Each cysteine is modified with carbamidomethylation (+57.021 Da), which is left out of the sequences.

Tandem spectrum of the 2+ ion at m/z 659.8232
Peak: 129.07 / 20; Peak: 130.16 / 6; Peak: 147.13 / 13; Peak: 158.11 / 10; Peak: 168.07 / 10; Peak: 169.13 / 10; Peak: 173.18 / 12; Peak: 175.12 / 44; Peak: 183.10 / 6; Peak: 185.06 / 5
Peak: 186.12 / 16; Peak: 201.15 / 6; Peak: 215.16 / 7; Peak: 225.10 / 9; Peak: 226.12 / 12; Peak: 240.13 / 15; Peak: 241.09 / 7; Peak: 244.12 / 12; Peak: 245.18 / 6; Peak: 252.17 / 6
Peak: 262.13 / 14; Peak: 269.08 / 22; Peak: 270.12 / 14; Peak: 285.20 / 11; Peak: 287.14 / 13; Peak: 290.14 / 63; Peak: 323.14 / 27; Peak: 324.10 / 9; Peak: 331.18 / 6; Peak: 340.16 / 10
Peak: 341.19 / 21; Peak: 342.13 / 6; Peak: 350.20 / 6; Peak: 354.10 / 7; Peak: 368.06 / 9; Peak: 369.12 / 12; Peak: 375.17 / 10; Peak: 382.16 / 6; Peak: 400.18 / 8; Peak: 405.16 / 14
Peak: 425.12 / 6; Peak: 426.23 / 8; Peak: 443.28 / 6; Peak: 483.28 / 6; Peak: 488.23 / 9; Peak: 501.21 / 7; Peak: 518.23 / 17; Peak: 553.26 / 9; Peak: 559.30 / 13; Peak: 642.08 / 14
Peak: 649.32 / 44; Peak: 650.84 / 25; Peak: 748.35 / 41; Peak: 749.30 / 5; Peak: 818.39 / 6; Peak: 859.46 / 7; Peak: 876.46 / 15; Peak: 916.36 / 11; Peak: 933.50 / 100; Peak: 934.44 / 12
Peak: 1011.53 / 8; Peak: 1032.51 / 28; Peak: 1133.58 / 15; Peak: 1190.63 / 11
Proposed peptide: QGTVGQVMLDDR (confidence 99%)
Mods: none
Calculated mass: 1317.6347 Da
Intensity explained: 62%
Backbone bonds with an ion: 11 of 11
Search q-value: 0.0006
Protein: Nucleoporin NUP188 (NUP188, Q5SRE5)
Residues: 515-526
Specificity: one end was not made by the enzyme
Residues the ladder does not order: none
Peak assignments: 175.12 -> y1; 290.14 -> y2; 405.16 -> y3; 518.23 -> y4; 649.32 -> y5; 748.35 -> y6; 375.17 -> y6^2; 876.46 -> y7; 933.50 -> y8; 1032.51 -> y9; 1133.58 -> y10; 1190.63 -> y11; 186.12 -> b2; 287.14 -> b3; 443.28 -> b5; 501.21 -> y4-17; 859.46 -> y7-17; 168.07 -> b2-18; 169.13 -> b2-17; 269.08 -> b3-18; 369.12 -> b4-17; 425.12 -> b5-18; 426.23 -> b5-17; 553.26 -> b6-18; 1011.53 -> b10-18; 158.11 -> a2 or y1-17; 650.84 -> parent-18^2; 749.30 -> y6 isotope; 934.44 -> y8 isotope

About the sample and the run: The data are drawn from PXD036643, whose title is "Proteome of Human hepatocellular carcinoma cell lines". The sample was taken from Homo sapiens. Cells lysed in T-PER with sonication, FASP trypsin digestion, high-pH reversed-phase tip fractionation into six fractions; nanoLC C18 80-min gradient on Orbitrap Fusion Lumos, DDA with HCD and ion-trap MS2. The sample: run type: fraction series; strain: HCCLM3; material: cultured cells; health: hepatocellular carcinoma; medium: DMEM with 10% fetal bovine serum; extract: whole-cell lysate tryptic peptides, high-pH reversed-phase fractionated; fraction: 1. Proteolysis was carried out with trypsin. Ion dissociation was performed by HCD. Expect fragment mass errors of up to 0.5 m/z.